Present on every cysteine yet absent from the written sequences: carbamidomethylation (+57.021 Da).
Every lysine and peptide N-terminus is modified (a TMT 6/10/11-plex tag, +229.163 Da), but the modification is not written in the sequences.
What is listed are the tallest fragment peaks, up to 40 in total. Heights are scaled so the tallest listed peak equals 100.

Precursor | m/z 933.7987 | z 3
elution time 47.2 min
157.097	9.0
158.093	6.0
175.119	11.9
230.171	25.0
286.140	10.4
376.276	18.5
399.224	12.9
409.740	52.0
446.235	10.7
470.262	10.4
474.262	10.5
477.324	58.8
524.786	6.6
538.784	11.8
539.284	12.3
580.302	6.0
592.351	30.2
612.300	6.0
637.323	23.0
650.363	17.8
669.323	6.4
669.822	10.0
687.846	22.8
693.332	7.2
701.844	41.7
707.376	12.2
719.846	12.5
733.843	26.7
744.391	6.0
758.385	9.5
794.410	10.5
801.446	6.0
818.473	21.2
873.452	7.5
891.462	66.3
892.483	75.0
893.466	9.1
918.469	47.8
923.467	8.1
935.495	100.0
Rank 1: RGLFDEEM(+15.99)NEILTDPSDDTK - 99%
Calculated monoisotopic mass: 2798.3686 Da | Precursor mass error: +2.0 ppm | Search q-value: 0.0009 | Neutral mass: 2798.374 Da | Stretches of unproven order: R1-D5, I11-D14
Annotated peaks: [(230.171, "tag ion"), (376.276, "y1"), (409.740, "b5^2+"), (446.235, "y6^2+"), (470.262, "int(NEIL)"), (474.262, "b6^2+"), (477.324, "y2"), (538.784, "b7^2+"), (539.284, "b7^2+ isotope"), (592.351, "y3"), (612.300, "b8^2+"), (669.323, "b9^2+"), (669.822, "b9^2+ isotope"), (707.376, "y4"), (733.843, "b10^2+"), (794.410, "y5"), (801.446, "b5-NH3"), (818.473, "b5"), (873.452, "y6-H2O"), (891.462, "y6")]

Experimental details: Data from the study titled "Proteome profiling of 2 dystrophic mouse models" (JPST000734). Sampled organism(s): Mus musculus. Conditions of this sample: strain: C57BL/6 background; material: tibialis anterior muscle; health: mixed: healthy and Duchenne muscular dystrophy models; time: 80 weeks of age; multiplexed genotypes: wild type, mdx, mdx52 (3 mice each); fraction: IEF fraction 12. Enzymatic digestion was performed using trypsin. MS instrument: Q Exactive | fragmentation: HCD.